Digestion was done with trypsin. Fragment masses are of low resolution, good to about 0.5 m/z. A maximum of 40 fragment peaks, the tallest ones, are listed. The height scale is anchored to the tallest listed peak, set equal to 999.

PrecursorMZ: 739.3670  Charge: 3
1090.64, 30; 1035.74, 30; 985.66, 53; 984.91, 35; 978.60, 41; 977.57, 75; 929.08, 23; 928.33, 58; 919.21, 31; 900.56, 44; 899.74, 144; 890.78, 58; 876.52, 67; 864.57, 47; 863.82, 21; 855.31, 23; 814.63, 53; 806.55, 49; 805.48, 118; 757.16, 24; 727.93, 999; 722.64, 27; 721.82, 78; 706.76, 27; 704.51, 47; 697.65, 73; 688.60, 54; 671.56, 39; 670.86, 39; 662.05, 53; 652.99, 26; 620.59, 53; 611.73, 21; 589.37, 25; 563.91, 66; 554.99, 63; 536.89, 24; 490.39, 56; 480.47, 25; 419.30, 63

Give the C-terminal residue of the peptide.
The residue is lysine (K).

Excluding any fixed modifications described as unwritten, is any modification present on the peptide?
No, nothing to report.

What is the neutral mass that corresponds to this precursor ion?
Neutral mass: 2215.079 Da; formula: (m/z − 1.00728) × 3.

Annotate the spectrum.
{"419.30": "y4", "589.37": "y6", "704.51": "y7", "805.48": "y8", "876.52": "y9", "977.57": "y10", "1090.64": "y11", "563.91": "b10++", "670.86": "b12++", "814.63": "b15++", "899.74": "b17++", "806.55": "y8 isotope", "978.60": "y10 isotope"}

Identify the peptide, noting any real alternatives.
QMTEADHTVIITATDVAGNTK (secure)

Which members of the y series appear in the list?
y4, y6, y7, y8, y9, y10 and y11.

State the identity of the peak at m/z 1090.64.
The ion observed at m/z 1090.64 is y11. It represents the last 11 residues (ITATDVAGNTK), charge 1+.

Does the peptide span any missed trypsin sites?
No site was missed.